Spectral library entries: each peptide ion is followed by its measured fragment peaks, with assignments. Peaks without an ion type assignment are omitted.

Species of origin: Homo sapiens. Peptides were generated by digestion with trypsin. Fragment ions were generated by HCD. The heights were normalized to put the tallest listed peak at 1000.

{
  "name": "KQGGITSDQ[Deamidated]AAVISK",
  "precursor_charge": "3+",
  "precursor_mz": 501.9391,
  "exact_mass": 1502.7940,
  "mz": [129.102, 130.086, 143.082, 143.118, 147.113, 171.113, 175.071, 185.056, 189.087, 203.067, 216.134, 217.082, 234.145, 240.133, 242.150, 245.077, 257.161, 286.104, 304.114, 316.115, 329.182, 332.109, 347.229, 355.231, 356.193, 371.200, 433.156, 446.298, 466.273, 467.263, 484.288, 517.335, 567.321, 585.333, 588.372, 654.361, 672.371, 699.405, 717.414, 769.388, 787.394, 832.442, 916.435, 919.475],
  "h": [506, 56, 50, 105, 185, 56, 40, 40, 35, 325, 134, 103, 667, 90, 122, 294, 43, 172, 55, 38, 45, 107, 633, 34, 121, 49, 34, 552, 38, 94, 744, 987, 211, 334, 1000, 98, 169, 52, 478, 34, 249, 320, 140, 96],
  "ann": ["y1-H2O", "y1-NH3", "internal AA", "internal GI-CO", "y1", "internal GI", "internal SD-CO", "internal SD-H2O", "internal TS", "internal SD", "y2-H2O", "internal DQ[Deamidated]-CO", "y2", "b2-NH3", "internal AAV", "internal DQ[Deamidated]", "b2", "internal TSD-H2O", "internal TSD", "internal DQ[Deamidated]A", "internal GGIT", "internal SDQ[Deamidated]", "y3", "internal AAVI", "internal QGGI", "b4", "internal TSDQ[Deamidated]", "y4", "b5-H2O", "b5-NH3", "b5", "y5", "b6-H2O", "b6", "y6", "b7-H2O", "b7", "y7-H2O", "y7", "b8-H2O", "b8", "y8", "b9", "y9"]
}
ID confidence: 0.99

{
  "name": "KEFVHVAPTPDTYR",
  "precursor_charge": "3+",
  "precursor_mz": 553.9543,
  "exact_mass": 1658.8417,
  "mz": [102.056, 110.072, 112.087, 120.081, 136.076, 141.102, 143.118, 158.092, 169.097, 171.113, 175.119, 199.108, 237.136, 240.134, 258.145, 312.662, 321.175, 326.159, 439.230, 504.282, 613.344, 624.316, 634.283, 641.342, 651.310, 752.356, 831.403, 849.411, 920.447],
  "h": [110, 1000, 128, 367, 242, 122, 182, 76, 118, 225, 460, 127, 109, 75, 86, 128, 393, 135, 290, 130, 73, 87, 71, 417, 583, 87, 85, 561, 248],
  "ann": ["Imm-E", "Imm-H", "Imm-R-NH3", "Imm-F", "Imm-Y", "internal AP-CO", "internal VA-CO", "y1-NH3", "internal AP", "internal VA", "y1", "internal PT", "internal VH", "b2-H2O", "b2", "b5-NH3++", "b5++", "y5++", "y3", "b4", "a5", "b5-NH3", "y5-NH3", "b5", "y5", "y6", "y7-H2O", "y7", "y8"]
}
ID confidence: 0.99

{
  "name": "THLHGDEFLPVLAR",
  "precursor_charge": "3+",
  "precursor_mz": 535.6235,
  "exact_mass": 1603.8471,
  "mz": [102.055, 110.071, 120.081, 158.092, 169.133, 175.118, 195.087, 197.128, 229.131, 239.114, 246.156, 251.150, 278.184, 310.212, 331.155, 342.213, 352.198, 359.239, 381.249, 395.677, 439.159, 458.308, 460.208, 461.260, 469.212, 489.259, 538.334, 546.279, 555.360, 661.302, 668.444, 762.353, 772.336, 790.346, 815.511, 909.419, 919.400, 937.414, 1022.503, 1050.502],
  "h": [19, 50, 292, 16, 125, 112, 19, 94, 13, 49, 29, 22, 227, 32, 84, 38, 35, 169, 15, 162, 26, 147, 18, 15, 106, 39, 36, 14, 1000, 58, 54, 17, 16, 194, 17, 88, 34, 226, 16, 37],
  "ann": ["Imm-E", "Imm-H", "Imm-F", "y1-NH3", "internal PV-CO", "y1", "internal HG", "internal PV", "y2-NH3", "b2", "y2", "internal HL", "y5++", "internal LPV", "b6++", "y3-NH3", "b3", "y3", "internal PVLA", "b7++", "internal HGDE", "y4", "b8-H2O++", "a4", "b8++", "b4", "y5-NH3", "b5", "y5", "b6", "y6", "a7", "b7-H2O", "b7", "y7", "a8", "b8-H2O", "b8", "a9", "b9"]
}
ID confidence: 0.99

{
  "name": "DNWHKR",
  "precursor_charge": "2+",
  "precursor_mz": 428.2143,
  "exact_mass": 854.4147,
  "mz": [110.072, 112.087, 157.109, 158.093, 159.092, 175.119, 202.082, 212.067, 213.050, 230.077, 266.161, 303.214, 305.167, 313.680, 362.189, 370.701, 419.208, 419.702, 423.247, 438.188, 440.272, 525.222, 553.216, 609.325, 626.352, 681.307],
  "h": [380, 89, 30, 23, 945, 829, 100, 74, 143, 348, 117, 425, 138, 520, 417, 726, 194, 985, 78, 21, 1000, 37, 43, 26, 508, 109],
  "ann": ["Imm-H", "Imm-R-NH3", "y1-H2O", "y1-NH3", "Imm-W", "y1", "a2", "b2-H2O", "b2-NH3", "b2", "internal HK", "y2", "y4-NH3++", "y4++", "y5-NH3++", "y5++", "precursor-H2O++", "precursor-NH3++", "y3-NH3", "internal NWH", "y3", "a4", "b4", "y4-NH3", "y4", "b5"]
}
ID confidence: 0.99

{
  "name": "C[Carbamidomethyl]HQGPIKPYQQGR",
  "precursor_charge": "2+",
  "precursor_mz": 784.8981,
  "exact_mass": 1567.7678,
  "mz": [110.072, 175.120, 232.142, 270.104, 298.099, 360.202, 408.147, 409.129, 426.158, 466.158, 483.180, 627.842, 636.353, 665.323, 676.291, 693.317, 704.878, 731.363, 748.377, 775.891, 776.385, 821.418, 876.472, 989.546, 1086.616, 1126.618, 1143.635, 1254.655, 1271.696],
  "h": [89, 25, 40, 88, 1000, 44, 29, 82, 494, 28, 156, 207, 233, 26, 28, 129, 107, 23, 780, 250, 654, 204, 153, 28, 291, 32, 862, 107, 375],
  "ann": ["Imm-H", "y1", "y2", "a2", "b2", "y3", "b3-H2O", "b3-NH3", "b3", "b4-NH3", "b4", "y11-NH3++", "y11++", "a6", "b6-NH3", "b6", "y12++", "y6-NH3", "y6", "precursor-H2O++", "precursor-NH3++", "b7", "y7", "y8", "y9", "y10-NH3", "y10", "y11-NH3", "y11"]
}
ID confidence: 0.99